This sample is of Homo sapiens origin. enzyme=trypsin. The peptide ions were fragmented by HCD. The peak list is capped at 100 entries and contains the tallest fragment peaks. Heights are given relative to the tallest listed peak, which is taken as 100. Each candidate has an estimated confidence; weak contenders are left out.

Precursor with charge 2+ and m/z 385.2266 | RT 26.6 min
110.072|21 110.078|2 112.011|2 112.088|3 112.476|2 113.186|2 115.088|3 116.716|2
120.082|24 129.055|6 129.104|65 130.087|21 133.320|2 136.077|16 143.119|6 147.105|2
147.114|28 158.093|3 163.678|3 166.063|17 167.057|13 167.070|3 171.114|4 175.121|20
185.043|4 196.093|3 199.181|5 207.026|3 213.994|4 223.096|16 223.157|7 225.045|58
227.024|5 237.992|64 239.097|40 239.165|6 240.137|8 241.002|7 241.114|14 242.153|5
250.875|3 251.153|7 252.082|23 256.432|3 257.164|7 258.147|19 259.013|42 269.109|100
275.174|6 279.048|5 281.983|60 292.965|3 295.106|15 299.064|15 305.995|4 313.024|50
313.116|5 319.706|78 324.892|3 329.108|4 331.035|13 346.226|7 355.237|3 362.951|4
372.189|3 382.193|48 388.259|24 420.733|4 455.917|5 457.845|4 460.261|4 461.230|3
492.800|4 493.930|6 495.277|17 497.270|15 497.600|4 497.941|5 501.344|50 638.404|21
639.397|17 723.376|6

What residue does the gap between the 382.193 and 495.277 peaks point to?
Gap of 113.084 observed, consistent with residue mass 113.084 for leucine or isoleucine (L/I).

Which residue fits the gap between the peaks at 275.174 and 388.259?
gap=113.085; residue=leucine or isoleucine (L/I); residue mass=113.084

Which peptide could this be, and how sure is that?
MHILQK
Match confidence: 0.98
Other possibilities: none close

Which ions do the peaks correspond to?
Imm-H 110.072, y1-H2O 129.104, y1-NH3 130.087, y1 147.114, a2 241.114, y2-H2O 257.164, y2-NH3 258.147, b2 269.109, y2 275.174, y5++ 319.706, int ILQ 355.237, b3 382.193, y3 388.259, b4 495.277, y4 501.344, y5 638.404